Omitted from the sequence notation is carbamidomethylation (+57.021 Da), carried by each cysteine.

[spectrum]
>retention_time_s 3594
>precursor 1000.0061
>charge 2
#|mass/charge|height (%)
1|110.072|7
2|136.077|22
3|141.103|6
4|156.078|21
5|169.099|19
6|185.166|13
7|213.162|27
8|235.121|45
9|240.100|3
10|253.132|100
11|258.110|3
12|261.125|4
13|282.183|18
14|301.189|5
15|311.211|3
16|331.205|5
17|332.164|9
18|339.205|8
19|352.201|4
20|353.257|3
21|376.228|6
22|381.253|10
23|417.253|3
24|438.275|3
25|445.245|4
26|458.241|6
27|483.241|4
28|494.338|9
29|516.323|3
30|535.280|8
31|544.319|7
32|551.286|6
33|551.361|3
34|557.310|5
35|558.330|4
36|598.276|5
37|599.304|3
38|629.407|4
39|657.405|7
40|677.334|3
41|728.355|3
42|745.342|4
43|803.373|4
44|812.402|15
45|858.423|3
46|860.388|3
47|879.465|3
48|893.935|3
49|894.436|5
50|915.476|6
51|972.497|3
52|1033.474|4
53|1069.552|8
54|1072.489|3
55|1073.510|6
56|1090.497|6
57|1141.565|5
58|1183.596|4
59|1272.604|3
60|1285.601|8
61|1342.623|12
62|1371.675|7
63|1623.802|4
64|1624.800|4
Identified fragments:
ion	m/z
y1 +H	156.08
y2 +P	253.13
y3 +V	352.20
y4 +M	483.24
y5 +D	598.28
y6 +F	745.34
y7 +L	858.42
y10 +GSA	1073.51
y12 +PD	1285.60
y13 +G	1342.62
y14^2 +L	728.36
y16 +PA	1623.80
y16^2	812.40
y17^2 +Y	893.94
b2 +VL	213.16
b3 +Y	376.23
b5 +PA	544.32
b6 +L	657.41
y2-H2O	235.12
a2	185.17
a5	516.32
a6	629.41
internal-PA-CO	141.10
internal-PA	169.10
internal-YP	261.13
internal-PAL	282.18
internal-YPA	332.16
internal-PALG	339.21
internal-PALGPD	551.29
Imm-H	110.07
Imm-Y	136.08
y17^2+i	894.44
y16+i	1624.80
Match: VLYPALGPDGSALFDMVPH
Match confidence: almost certain
PTMs: none | Formula: C93H139N21O26S | Precursor error: +2.8 ppm | Matched intensity: 74%

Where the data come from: The sample is from Homo sapiens. The peptide ions were fragmented by HCD.